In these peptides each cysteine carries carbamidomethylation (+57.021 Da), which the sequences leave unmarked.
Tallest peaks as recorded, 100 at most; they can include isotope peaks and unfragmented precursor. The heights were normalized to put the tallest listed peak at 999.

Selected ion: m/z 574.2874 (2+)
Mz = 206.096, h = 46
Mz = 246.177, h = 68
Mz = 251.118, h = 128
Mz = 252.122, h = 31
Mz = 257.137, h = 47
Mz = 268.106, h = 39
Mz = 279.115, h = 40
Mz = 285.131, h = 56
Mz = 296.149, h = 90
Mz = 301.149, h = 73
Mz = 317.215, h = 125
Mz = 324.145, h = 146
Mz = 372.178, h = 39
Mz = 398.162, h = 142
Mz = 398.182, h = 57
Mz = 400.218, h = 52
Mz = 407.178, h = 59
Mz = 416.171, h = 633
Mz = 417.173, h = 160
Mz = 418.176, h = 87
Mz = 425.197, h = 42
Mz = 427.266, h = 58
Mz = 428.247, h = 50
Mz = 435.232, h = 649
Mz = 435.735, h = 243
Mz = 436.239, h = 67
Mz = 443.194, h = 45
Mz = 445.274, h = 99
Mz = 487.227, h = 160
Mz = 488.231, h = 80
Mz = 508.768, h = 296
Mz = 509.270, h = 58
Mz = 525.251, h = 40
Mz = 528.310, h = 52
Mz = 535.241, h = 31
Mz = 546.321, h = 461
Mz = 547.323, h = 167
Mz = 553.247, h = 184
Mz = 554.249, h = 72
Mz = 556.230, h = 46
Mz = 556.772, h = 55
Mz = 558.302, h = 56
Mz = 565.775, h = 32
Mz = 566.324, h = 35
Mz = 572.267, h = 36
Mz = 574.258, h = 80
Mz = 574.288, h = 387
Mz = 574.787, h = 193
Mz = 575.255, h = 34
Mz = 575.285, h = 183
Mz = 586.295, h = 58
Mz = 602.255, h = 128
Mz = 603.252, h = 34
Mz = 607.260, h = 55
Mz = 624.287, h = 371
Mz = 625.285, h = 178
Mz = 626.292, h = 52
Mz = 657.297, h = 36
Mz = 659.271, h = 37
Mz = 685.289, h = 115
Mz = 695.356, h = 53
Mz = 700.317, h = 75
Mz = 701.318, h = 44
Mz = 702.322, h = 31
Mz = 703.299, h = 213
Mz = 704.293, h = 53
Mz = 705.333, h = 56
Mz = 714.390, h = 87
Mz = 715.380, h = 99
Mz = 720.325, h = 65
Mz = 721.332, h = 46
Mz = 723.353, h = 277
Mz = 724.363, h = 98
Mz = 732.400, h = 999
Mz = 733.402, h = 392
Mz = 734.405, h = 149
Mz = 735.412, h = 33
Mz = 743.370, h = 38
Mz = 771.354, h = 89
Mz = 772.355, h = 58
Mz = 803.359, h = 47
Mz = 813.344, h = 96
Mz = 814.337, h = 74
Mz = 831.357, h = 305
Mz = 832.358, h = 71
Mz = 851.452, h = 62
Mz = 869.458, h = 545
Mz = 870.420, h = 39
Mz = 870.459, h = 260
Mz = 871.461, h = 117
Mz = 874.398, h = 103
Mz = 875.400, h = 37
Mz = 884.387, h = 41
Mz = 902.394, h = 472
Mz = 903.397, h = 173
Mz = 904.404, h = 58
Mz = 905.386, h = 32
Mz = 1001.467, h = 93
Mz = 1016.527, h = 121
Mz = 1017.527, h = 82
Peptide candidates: {"MFHWTQAVK": "secure"}
Modified residues: none
Calculated monoisotopic mass: 1146.5644 Da
Share of listed intensity explained: 81%
Bond coverage: 8 of 8
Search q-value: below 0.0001
Source protein: Gastric triacylglycerol lipase (LIPF, P07098)
Location: 291-299
Measured neutral mass: 1146.560 Da
Annotation: [(246.18, "y2+"), (251.12, "a2+"), (252.12, "a2+ isotope"), (257.14, "FH-CO internal"), (279.12, "b2+"), (285.13, "FH internal"), (296.15, "HW-CO internal"), (301.15, "TQA internal"), (317.22, "y3+"), (324.15, "HW internal"), (398.16, "b3-H2O+"), (400.22, "TQAV internal"), (407.18, "b6-H2O++"), (416.17, "b3+"), (417.17, "b3+ isotope"), (418.18, "b3+ 2nd isotope"), (427.27, "y4-H2O+"), (428.25, "y4-NH3+"), (435.23, "y7++"), (435.74, "y7++ isotope"), (436.24, "y7++ 2nd isotope"), (445.27, "y4+"), (487.23, "WTQA internal"), (488.23, "WTQA internal isotope"), (508.77, "y8++"), (509.27, "y8++ isotope"), (528.31, "y5-H2O+"), (546.32, "y5+"), (547.32, "y5+ isotope"), (553.25, "HWTQ internal"), (554.25, "HWTQ internal isotope"), (565.78, "precursor-NH3++"), (574.26, "a4+"), (574.29, "precursor++"), (574.79, "precursor++ isotope"), (575.29, "precursor++ 2nd isotope"), (602.26, "b4+"), (685.29, "b5-H2O+"), (703.30, "b5+"), (714.39, "y6-H2O+"), (715.38, "y6-NH3+"), (732.40, "y6+"), (733.40, "y6+ isotope"), (734.41, "y6+ 2nd isotope"), (735.41, "y6+ 3rd isotope"), (803.36, "a6+"), (813.34, "b6-H2O+"), (814.34, "b6-NH3+"), (831.36, "b6+"), (832.36, "b6+ isotope"), (851.45, "y7-H2O+"), (869.46, "y7+"), (870.46, "y7+ isotope"), (871.46, "y7+ 2nd isotope"), (874.40, "a7+"), (875.40, "a7+ isotope"), (884.39, "b7-H2O+"), (902.39, "b7+"), (903.40, "b7+ isotope"), (904.40, "b7+ 2nd isotope"), (1001.47, "b8+"), (1016.53, "y8+"), (1017.53, "y8+ isotope")]

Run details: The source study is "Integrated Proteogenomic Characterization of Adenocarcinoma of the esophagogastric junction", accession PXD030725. Organism: Homo sapiens. The sample: material: esophagogastric junction tissue. enzyme=trypsin. MS/MS acquired on autoflex.